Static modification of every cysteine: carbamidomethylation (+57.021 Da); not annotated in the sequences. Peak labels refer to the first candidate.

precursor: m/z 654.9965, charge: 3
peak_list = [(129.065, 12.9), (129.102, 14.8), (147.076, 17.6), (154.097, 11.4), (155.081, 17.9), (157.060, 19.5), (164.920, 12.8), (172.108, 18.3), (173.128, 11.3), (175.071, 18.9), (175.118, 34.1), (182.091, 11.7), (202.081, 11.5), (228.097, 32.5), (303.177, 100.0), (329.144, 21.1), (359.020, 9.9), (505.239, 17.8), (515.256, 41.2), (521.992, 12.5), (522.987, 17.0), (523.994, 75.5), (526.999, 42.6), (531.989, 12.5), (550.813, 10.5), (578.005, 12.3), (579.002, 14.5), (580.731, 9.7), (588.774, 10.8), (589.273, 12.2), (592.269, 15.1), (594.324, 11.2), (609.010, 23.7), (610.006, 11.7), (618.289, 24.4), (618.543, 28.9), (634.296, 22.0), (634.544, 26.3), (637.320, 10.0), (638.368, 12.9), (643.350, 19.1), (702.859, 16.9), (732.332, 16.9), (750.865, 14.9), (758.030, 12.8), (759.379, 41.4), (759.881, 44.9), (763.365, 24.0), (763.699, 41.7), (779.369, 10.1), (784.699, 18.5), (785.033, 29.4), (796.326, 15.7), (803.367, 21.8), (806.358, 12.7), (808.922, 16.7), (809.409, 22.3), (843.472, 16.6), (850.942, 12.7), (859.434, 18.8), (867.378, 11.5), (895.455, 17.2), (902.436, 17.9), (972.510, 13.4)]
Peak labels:
* 175.118 = y(1)
* 303.177 = y(2)
* 515.256 = y(4)
* 643.350 = y(5)
* 843.472 = y(7)
* 972.510 = y(8)
* 550.813 = y(9)++
* 594.324 = y(10)++
* 759.379 = y(13)++
* 808.922 = y(14)++
* 859.434 = y(15)++
* 175.071 = b(2)
* 750.865 = y(13)-NH3++
* 157.060 = b(2)-H2O
* 228.097 = b(3)-H2O
* 329.144 = b(4)-H2O
* 147.076 = a(2)
* 759.881 = y(13)++ isotope
Ranking:
* SSATVNSESKETVKPDQR (prob. 99%)
Mods: none; Formula: C79H135N25O33; Theoretical neutral mass: 1961.9654 Da; Mass error: +1.1 ppm; Termini: one end was not made by the enzyme

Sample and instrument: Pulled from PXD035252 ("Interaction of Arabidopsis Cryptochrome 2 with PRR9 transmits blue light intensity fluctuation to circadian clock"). The specimen is from Arabidopsis thaliana. The digesting enzyme was trypsin. The instrument in this experiment was Orbitrap Fusion Lumos; ions were fragmented by HCD.